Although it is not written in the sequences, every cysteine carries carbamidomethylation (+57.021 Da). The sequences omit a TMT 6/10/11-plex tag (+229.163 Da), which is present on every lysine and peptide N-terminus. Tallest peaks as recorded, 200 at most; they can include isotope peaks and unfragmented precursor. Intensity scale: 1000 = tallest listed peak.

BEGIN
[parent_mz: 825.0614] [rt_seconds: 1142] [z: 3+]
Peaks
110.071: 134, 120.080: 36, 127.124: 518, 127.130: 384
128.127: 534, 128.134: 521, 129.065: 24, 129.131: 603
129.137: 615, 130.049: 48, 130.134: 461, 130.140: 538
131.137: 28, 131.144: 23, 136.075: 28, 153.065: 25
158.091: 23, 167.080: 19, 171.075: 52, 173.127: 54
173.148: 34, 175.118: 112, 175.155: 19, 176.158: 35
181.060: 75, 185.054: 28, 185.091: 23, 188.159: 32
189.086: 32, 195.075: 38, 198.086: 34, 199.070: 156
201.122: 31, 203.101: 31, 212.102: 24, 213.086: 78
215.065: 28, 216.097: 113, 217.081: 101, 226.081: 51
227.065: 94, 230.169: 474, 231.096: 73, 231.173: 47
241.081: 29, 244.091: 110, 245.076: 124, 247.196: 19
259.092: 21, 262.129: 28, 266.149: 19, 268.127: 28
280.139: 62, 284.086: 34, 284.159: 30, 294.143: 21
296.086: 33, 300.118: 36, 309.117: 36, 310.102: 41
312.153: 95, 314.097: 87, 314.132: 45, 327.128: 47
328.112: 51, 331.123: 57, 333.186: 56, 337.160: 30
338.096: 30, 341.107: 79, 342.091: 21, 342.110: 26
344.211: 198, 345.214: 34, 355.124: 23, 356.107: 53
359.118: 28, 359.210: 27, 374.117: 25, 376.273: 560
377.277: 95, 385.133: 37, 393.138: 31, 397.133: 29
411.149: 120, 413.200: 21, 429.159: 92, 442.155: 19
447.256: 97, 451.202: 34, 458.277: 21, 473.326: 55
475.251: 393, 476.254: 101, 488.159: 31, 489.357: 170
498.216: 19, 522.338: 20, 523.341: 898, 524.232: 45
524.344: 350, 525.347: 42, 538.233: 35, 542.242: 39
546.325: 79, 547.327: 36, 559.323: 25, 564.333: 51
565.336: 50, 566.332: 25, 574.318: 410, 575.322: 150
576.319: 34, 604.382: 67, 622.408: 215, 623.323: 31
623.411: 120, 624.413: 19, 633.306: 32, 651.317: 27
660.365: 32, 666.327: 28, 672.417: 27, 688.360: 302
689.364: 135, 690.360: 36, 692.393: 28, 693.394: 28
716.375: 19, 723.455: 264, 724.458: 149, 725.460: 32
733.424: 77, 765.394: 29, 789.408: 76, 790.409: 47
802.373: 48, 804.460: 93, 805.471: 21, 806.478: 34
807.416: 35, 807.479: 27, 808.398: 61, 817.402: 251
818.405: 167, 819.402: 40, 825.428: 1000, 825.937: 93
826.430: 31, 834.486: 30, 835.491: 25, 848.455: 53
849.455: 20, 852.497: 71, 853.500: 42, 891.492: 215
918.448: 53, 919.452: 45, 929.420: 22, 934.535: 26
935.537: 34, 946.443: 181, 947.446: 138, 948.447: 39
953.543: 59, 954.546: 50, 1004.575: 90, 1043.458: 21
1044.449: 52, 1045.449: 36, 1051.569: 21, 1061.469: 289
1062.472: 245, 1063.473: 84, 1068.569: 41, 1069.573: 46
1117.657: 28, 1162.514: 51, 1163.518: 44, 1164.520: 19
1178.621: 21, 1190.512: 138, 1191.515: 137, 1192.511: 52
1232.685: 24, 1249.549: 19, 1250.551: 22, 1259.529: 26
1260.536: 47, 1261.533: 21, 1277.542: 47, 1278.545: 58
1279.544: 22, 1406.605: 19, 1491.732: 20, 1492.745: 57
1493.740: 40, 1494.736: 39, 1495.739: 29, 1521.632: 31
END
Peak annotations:
| m/z | ion |
|---|---|
| 376.273 | y1 +K |
| 523.341 | y2 +F |
| 622.408 | y3 +V |
| 723.455 | y4 +T |
| 852.497 | y5 +E |
| 953.543 | y6 +T |
| 1068.569 | y7 +D |
| 344.211 | b1 +N |
| 475.251 | b2 +M |
| 574.318 | b3 +V |
| 688.360 | b4 +N |
| 817.402 | b5 +E |
| 946.443 | b6 +E |
| 1061.469 | b7 +D |
| 1190.512 | b8 +E |
| 1277.542 | b9 +S |
| 834.486 | y5-H2O |
| 935.537 | y6-H2O |
| 1178.621 | y8-H2O |
| 929.420 | b6-NH3 |
| 1043.458 | b7-H2O |
| 1044.449 | b7-NH3 |
| 1259.529 | b9-H2O |
| 447.256 | a2 |
| 546.325 | a3 |
| 660.365 | a4 |
| 789.408 | a5 |
| 918.448 | a6 |
| 1162.514 | a8 |
| 1249.549 | a9 |
| 173.127 | int TV-CO |
| 189.086 | int ES-CO |
| 198.086 | int SQ-H2O |
| 199.070 | int ES-H2O |
| 201.122 | int TV |
| 203.101 | int TE-CO |
| 213.086 | int TE-H2O |
| 216.097 | int SQ |
| 217.081 | int ES |
| 226.081 | int NE-H2O |
| 227.065 | int ED-H2O |
| 231.096 | int TE |
| 241.081 | int EE-H2O |
| 244.091 | int NE |
| 245.076 | int ED |
| 259.092 | int EE |
| 331.123 | int SQD |
| 356.107 | int EED-H2O |
| 374.117 | int EED |
| 488.159 | int NEED |
| 120.080 | imm. F |
| 230.169 | tag ion |
| 127.124 | reporter |
| 127.130 | reporter |
| 128.127 | reporter |
| 128.134 | reporter |
| 129.131 | reporter |
| 129.137 | reporter |
| 130.134 | reporter |
| 130.140 | reporter |
| 131.137 | reporter |
| 131.144 | reporter |
| 231.173 | tag ion 13C |
| 345.214 | b1 13C |
| 377.277 | y1 13C |
| 476.254 | b2 13C |
| 524.344 | y2 13C |
| 525.347 | y2 13C2 |
| 547.327 | a3 13C |
| 575.322 | b3 13C |
| 623.411 | y3 13C |
| 624.413 | y3 13C2 |
| 689.364 | b4 13C |
| 724.458 | y4 13C |
| 725.460 | y4 13C2 |
| 790.409 | a5 13C |
| 818.405 | b5 13C |
| 819.402 | b5 13C2 |
| 835.491 | y5-H2O 13C |
| 853.500 | y5 13C |
| 919.452 | a6 13C |
| 947.446 | b6 13C |
| 948.447 | b6 13C2 |
| 954.546 | y6 13C |
| 1045.449 | b7-NH3 13C |
| 1062.472 | b7 13C |
| 1063.473 | b7 13C2 |
| 1069.573 | y7 13C |
| 1163.518 | a8 13C |
| 1164.520 | a8 13C2 |
| 1191.515 | b8 13C |
| 1192.511 | b8 13C2 |
| 1250.551 | a9 13C |
| 1278.545 | b9 13C |
| 1279.544 | b9 13C2 |
Ranked matches:
1. NMVNEEDESQDTETVFK, near certain, 99%
Formula: C98[13C]8H167N23[15N]2O40S
Calculated monoisotopic mass: 2472.1732 Da
Precursor error: -4.4 ppm
Bond coverage: 16 of 16
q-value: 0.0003
Measured neutral mass: 2472.162 Da
Stretches of unproven order: none

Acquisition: Proteolysis was carried out with trypsin. Fragmentation was done with HCD.